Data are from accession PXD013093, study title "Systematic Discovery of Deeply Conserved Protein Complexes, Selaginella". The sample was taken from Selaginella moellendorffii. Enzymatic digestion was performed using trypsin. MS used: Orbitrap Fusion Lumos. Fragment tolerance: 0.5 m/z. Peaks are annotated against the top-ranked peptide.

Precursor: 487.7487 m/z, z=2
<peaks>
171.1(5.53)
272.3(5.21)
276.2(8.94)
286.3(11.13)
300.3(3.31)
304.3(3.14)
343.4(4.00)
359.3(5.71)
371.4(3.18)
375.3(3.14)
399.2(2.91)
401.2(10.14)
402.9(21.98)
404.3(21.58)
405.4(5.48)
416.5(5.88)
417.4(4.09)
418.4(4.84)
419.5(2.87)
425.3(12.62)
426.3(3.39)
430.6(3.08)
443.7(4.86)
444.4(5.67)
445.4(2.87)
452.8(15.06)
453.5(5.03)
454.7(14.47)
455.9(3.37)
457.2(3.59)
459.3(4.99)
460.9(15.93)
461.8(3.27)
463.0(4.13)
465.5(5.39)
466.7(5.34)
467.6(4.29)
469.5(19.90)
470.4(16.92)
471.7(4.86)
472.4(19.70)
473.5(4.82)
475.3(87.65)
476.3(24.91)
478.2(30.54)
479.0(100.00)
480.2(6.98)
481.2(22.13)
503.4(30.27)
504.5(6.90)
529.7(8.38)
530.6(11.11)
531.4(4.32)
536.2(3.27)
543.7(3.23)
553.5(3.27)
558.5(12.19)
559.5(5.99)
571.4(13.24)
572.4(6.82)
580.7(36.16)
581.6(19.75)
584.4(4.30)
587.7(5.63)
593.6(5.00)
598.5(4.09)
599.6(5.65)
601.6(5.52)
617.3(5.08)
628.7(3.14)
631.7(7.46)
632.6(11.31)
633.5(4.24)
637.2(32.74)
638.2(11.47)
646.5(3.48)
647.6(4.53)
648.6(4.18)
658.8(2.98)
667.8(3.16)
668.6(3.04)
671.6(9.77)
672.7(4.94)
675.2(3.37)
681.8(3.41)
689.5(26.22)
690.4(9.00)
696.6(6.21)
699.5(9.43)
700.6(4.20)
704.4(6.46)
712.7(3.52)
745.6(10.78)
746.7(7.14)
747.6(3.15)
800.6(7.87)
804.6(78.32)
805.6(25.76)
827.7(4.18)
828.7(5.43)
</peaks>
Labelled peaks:
276.2  y(2) +TR
404.3  y(3) +Q
503.4  y(4) +V
632.6  y(5) +E
689.5  y(6) +G
804.6  y(7) +D
402.9  y(7) 2+
286.3  b(3) +GID
343.4  b(4) +G
472.4  b(5) +E
571.4  b(6) +V
699.5  b(7) +Q
800.6  b(8) +T
479.0  parent-H2O 2+
405.4  y(3) isotope
473.5  b(5) isotope
504.5  y(4) isotope
633.5  y(5) isotope
690.4  y(6) isotope
700.6  b(7) isotope
805.6  y(7) isotope
ID: GIDGEVQTR [very high]
Modified residues: none
Monoisotopic mass: 973.4829 Da
Mass error: -0.0 ppm
Backbone bonds with an ion: 7 of 8
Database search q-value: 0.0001
Protein match: BAHD family acyltransferase, clade IV (BAHDd3, D8T6W7)
Residues: 260-268
Protein's organism: Selaginella moellendorffii
Measured neutral mass: 973.483 Da
Residues the ladder does not order: G1-I2